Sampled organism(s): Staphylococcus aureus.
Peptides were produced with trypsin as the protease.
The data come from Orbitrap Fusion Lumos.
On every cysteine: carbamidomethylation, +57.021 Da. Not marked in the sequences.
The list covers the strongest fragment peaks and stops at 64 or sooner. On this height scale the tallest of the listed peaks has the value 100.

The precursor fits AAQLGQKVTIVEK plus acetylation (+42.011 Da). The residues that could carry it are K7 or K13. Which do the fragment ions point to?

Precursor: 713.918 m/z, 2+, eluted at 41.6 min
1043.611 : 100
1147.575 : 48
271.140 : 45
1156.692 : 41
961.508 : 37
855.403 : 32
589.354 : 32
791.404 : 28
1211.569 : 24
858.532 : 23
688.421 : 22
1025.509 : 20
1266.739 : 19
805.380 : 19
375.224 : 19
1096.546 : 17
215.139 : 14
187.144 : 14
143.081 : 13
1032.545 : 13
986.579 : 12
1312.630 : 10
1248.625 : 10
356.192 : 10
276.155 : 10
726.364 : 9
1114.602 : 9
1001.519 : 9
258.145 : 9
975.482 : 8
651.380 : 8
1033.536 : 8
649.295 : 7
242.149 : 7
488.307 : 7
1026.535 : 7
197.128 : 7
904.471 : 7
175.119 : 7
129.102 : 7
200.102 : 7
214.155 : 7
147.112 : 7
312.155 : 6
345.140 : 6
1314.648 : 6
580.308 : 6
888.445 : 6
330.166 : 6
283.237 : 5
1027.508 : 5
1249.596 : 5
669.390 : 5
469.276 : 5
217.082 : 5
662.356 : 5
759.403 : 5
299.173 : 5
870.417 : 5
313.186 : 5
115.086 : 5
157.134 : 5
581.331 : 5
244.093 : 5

y3 at 375.224, y5 at 589.354 and y6 at 688.421: consistent with K7, not with K13. The modified site is K7, giving AAQLGQK[Acetyl]VTIVEK.

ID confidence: 0.90
Fragment matches: 115.09 [a2]; 129.10 [y1-H2O]; 143.08 [b2]; 147.11 [y1]; 187.14 [int(TI-CO)]; 197.13 [int(TI-H2O)]; 200.10 [int(AQ)]; 214.16 [int(QL-CO)]; 215.14 [int(TI)]; 242.15 [int(QL)]; 258.15 [y2-H2O]; 271.14 [b3]; 276.16 [y2]; 299.17 [int(QK[Acetyl])]; 313.19 [int(AQL)]; 356.19 [int(GQK[Acetyl])]; 375.22 [y3]; 469.28 [int(LGQK[Acetyl])]; 488.31 [y4]; 589.35 [y5]; 669.39 [y12-H2O^2]; 688.42 [y6]; 858.53 [y7]; 986.58 [y8]; 1043.61 [y9]; 1156.69 [y10]; 1266.74 [y11-H2O]